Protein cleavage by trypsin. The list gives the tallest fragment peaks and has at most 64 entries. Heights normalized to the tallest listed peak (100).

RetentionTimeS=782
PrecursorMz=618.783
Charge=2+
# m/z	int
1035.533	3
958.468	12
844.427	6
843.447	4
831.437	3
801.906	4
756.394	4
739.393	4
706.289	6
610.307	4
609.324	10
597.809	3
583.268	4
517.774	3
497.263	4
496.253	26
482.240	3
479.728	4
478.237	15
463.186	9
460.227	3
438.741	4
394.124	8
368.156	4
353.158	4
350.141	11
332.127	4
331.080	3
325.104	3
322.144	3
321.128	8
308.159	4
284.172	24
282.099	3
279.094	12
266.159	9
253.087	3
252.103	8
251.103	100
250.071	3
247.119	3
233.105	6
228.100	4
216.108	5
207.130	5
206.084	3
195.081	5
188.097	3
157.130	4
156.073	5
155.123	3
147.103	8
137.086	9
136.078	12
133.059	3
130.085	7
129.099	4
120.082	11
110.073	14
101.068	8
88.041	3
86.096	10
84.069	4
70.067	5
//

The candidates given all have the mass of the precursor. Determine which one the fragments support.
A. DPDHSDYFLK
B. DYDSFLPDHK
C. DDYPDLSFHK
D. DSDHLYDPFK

B - DYDSFLPDHK.

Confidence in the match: firm
Assigned peaks:
- 70.07: Imm-P
- 86.10: Imm-L/I
- 88.04: a1
- 110.07: Imm-H
- 120.08: Imm-F
- 129.10: y1-18
- 130.09: y1-17
- 136.08: Imm-Y
- 251.10: a2
- 252.10: a2 iso1
- 266.16: y2-18
- 279.09: b2
- 284.17: y2
- 350.14: internal PDH
- 394.12: b3
- 478.24: y4-18
- 479.73: y8^2
- 496.25: y4
- 497.26: y4 iso1
- 609.32: y5
- 739.39: y6-17
- 756.39: y6
- 843.45: y7
- 958.47: y8